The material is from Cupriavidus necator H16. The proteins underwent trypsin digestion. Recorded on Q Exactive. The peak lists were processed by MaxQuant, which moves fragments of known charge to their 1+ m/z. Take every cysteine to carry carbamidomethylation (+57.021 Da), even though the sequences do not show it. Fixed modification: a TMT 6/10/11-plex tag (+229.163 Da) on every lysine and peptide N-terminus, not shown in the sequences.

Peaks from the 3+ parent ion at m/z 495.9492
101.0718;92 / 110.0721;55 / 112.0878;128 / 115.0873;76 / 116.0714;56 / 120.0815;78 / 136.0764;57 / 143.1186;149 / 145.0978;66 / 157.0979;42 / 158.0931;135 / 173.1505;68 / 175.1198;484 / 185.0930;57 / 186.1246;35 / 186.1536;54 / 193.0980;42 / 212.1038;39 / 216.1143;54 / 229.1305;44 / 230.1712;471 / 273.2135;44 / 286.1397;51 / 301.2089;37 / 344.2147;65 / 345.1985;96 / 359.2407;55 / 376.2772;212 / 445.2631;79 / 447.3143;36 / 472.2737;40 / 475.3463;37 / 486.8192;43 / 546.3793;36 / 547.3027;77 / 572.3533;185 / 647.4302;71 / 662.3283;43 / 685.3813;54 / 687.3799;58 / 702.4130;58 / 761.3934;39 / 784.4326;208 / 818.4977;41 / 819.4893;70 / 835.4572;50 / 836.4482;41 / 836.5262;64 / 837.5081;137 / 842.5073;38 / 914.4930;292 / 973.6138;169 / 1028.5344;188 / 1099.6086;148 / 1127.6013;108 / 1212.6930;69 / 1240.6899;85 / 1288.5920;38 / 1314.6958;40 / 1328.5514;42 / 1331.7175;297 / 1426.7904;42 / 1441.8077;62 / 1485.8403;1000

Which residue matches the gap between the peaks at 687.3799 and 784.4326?
The separation is 97.0527, consistent with proline (P) at residue mass 97.0528.

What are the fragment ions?
Imm-R-NH3 = 112.09 | y(1)-NH3 = 158.09 | y(1) = 175.12 | y(2)-NH3 = 229.13 | intact tag = 230.17 | b(1) = 344.21 | y(3) = 359.24 | b(2) = 445.26 | y(5) = 572.35 | b(4)-NH3 = 685.38 | y(6) = 687.38 | b(4) = 702.41 | y(7) = 784.43 | b(6) = 914.49 | b(7) = 1028.53 | a(8) = 1099.61 | b(8) = 1127.60 | a(9) = 1212.69 | b(9) = 1240.69 | precursor = 1485.84

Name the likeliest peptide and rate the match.
NTTRPDNVLAR (high)

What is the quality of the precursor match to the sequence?
The deviation from the calculated m/z of 495.9494 is -0.3 ppm.

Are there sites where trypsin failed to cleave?
No missed cleavages.

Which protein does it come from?
Uncharacterized protein (E6A55_25435, A0AAE6DJS1), residues 78 to 88 (other genes whose proteins hold it: 1).

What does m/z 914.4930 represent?
m/z 914.4930, ion b(6), the first 6 residues (NTTRPD), charge 1+.